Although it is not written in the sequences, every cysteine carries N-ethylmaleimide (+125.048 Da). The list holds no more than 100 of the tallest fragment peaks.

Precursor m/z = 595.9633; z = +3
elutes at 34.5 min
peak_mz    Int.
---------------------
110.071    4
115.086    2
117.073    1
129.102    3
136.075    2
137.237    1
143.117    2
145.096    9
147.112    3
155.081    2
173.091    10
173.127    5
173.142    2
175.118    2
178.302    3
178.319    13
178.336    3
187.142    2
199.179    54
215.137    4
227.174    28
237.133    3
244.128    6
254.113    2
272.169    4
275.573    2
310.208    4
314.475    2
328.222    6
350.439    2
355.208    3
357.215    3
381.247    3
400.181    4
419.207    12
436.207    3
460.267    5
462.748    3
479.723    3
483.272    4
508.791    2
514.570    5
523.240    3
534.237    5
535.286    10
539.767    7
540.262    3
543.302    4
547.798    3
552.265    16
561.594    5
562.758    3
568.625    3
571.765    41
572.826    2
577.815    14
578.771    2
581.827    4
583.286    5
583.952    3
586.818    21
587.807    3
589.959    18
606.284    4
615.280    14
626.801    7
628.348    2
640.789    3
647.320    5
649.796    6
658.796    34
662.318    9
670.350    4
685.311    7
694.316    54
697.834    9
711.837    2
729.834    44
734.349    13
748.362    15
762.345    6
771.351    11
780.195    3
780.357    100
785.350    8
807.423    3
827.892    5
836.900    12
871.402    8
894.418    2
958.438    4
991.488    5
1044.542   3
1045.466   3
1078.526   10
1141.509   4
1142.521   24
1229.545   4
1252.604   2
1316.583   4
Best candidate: ILTAASSPSSHSIDM[+15.9949]PR
P(correct): 0.99
Modifications: oxidation on M15; Formula: C74H124N22O27S; Calculated monoisotopic mass: 1784.8727 Da; Mass error: -2.6 ppm; Neutral mass: 1784.868 Da; Order not fixed by the main ion series: none
Fragment assignments: immonium H = 110.07; TA-CO internal = 145.10; TA-H2O internal = 155.08; TA internal = 173.09; y1 = 175.12; LT-CO internal = 187.14; a2 = 199.18; LT internal = 215.14; b2 = 227.17; TAA internal = 244.13; y2 = 272.17; b3-H2O = 310.21; b3 = 328.22; y3-CH4SO = 355.21; LTAA internal = 357.22; b4-H2O = 381.25; y3 = 419.21; y7++ = 436.21; y8++ = 479.72; y9++ = 523.24; y4 = 534.24; y10-CH4SO++ = 539.77; y10-H2O++ = 562.76; y10++ = 571.77; y11-CH4SO++ = 583.29; p-H2O+++ = 589.96; y11++ = 615.28; y12-CH4SO++ = 626.80; y5 = 647.32; y12-H2O++ = 649.80; y12++ = 658.80; y13-CH4SO++ = 662.32; y6-CH4SO = 670.35; y13-H2O++ = 685.31; y13++ = 694.32; y14-CH4SO++ = 697.83; y14++ = 729.83; y6 = 734.35; y15-CH4SO++ = 748.36; y15-H2O++ = 771.35; y15++ = 780.36; y16-H2O++ = 827.89; y16++ = 836.90; y7 = 871.40; y8 = 958.44; y9 = 1045.47; y10-CH4SO = 1078.53; y10 = 1142.52; y11 = 1229.55; y12 = 1316.58

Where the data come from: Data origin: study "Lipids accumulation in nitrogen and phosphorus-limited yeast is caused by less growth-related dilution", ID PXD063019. The study's record names Yarrowia lipolytica and Rhodotorula toruloides. Proteins were digested with trypsin. Fragmented using HCD.